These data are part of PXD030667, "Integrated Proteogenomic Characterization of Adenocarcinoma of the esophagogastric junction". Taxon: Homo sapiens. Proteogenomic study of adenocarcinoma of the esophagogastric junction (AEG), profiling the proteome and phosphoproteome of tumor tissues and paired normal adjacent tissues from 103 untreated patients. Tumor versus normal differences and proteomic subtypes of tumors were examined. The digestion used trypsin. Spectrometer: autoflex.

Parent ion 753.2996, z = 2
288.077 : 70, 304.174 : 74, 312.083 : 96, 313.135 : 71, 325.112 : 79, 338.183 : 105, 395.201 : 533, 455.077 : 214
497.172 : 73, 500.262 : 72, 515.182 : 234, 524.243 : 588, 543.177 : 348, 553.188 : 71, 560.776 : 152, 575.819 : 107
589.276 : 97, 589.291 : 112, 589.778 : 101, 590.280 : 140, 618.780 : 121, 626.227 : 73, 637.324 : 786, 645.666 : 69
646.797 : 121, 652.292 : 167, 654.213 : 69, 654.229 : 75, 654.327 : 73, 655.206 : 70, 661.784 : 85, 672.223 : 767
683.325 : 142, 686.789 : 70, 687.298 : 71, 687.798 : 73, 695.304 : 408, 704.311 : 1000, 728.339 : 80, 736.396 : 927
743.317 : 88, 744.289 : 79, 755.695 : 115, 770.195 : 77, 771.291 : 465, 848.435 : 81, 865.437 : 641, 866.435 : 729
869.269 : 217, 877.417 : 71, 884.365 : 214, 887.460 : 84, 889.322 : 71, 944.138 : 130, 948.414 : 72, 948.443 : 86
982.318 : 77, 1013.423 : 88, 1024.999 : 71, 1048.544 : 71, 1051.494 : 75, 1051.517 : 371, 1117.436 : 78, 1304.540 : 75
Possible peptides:
1. DDGS(+79.97)WEVIEGYR	99%
Mods: phosphorylation on S4
Elemental formula: C62H89N16O26P
Monoisotopic mass: 1504.5872 Da
Precursor error: -1.7 ppm
Bonds covered: 8 of 11
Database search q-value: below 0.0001
Identified fragments: b3 (288.08), y2 (338.18), y3 (395.20), b4 (455.08), y4 (524.24), b5-H3PO4 (543.18), y9-H3PO4++ (560.78), y10-H3PO4++ (589.29), y5 (637.32), y11-H3PO4++ (646.80), b6-H3PO4 (672.22), parent-H3PO4++ (704.31), y6 (736.40), parent-H2O++ (744.29), b6 (770.20), b7-H3PO4 (771.29), y7 (865.44), b7 (869.27), b8-H3PO4 (884.37), b9-H3PO4 (1013.42), y8 (1051.52)